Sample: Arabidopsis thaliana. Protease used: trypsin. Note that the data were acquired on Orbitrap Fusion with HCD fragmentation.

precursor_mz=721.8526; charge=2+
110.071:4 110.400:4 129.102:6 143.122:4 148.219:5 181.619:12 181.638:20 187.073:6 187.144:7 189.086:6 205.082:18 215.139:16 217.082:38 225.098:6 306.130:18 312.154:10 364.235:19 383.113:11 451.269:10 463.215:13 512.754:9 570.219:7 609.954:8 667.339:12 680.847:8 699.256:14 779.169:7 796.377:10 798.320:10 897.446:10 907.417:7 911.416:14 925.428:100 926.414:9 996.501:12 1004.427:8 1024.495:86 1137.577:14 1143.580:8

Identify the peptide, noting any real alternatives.
LIHSTDEEVLTDA - 95%

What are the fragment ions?
205.082 (y2), 306.130 (y3), 364.235 (b3), 451.269 (b4), 667.339 (b6), 796.377 (b7), 925.428 (b8), 463.215 (b8 2+), 1024.495 (b9), 512.754 (b9 2+), 1137.577 (b10), 187.073 (y2-H2O), 907.417 (b8-H2O), 996.501 (a9), 187.144 (internal LT-CO), 189.086 (internal ST), 215.139 (internal LT), 217.082 (internal TD), 225.098 (internal HS), 110.071 (immonium H)

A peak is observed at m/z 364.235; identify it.
The ion b3 gives the peak at m/z 364.235; it corresponds to the first 3 residues (LIH), charge 1+.

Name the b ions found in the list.
b3, b4, b6, b7, b8, b9 and b10.